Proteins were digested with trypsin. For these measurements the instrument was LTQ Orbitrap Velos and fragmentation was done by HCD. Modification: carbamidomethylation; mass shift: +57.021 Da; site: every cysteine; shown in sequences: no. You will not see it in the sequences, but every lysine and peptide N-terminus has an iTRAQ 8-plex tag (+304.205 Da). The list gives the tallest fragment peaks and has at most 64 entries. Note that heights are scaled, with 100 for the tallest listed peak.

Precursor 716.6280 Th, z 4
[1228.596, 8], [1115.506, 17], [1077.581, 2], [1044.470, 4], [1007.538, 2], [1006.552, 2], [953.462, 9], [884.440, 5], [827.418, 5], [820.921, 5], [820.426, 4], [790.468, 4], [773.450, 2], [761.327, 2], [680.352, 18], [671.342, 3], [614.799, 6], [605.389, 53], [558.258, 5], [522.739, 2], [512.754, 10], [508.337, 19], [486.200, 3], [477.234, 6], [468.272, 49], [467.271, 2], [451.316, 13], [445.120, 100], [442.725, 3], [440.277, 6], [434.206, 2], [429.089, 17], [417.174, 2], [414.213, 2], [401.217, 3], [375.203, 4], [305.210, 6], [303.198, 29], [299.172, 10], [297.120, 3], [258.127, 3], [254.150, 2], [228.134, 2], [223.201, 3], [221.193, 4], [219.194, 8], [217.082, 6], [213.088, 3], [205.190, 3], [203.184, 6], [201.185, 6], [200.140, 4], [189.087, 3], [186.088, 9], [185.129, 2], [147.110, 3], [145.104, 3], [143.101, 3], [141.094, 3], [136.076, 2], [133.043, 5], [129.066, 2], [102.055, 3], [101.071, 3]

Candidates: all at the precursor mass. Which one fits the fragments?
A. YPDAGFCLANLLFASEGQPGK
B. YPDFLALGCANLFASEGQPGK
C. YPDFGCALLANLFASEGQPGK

C, peptide YPDFGCALLANLFASEGQPGK. Matched fragment ions of the b and y series: 11 for A, 10 for B and 13 for C.

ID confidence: near certain
Marked peaks: 101.071 -> imm. Q; 102.055 -> imm. E; 133.043 -> imm. C(cam); 136.076 -> imm. Y; 185.129 -> internal AL; 186.088 -> internal AN; 189.087 -> internal SE-CO; 200.140 -> internal NL-CO; 213.088 -> internal PD; 217.082 -> internal SE; 228.134 -> internal NL; 299.172 -> internal LAN; 303.198 -> y3++; 305.210 -> intact tag; 375.203 -> internal NLF; 417.174 -> internal PDFG; 440.277 -> a1; 451.316 -> y1; 468.272 -> b1; 508.337 -> y2; 605.389 -> y3; 680.352 -> b3; 790.468 -> y5; 827.418 -> b4; 884.440 -> b5; 1044.470 -> b6; 1077.581 -> y8; 1115.506 -> b7; 1228.596 -> b8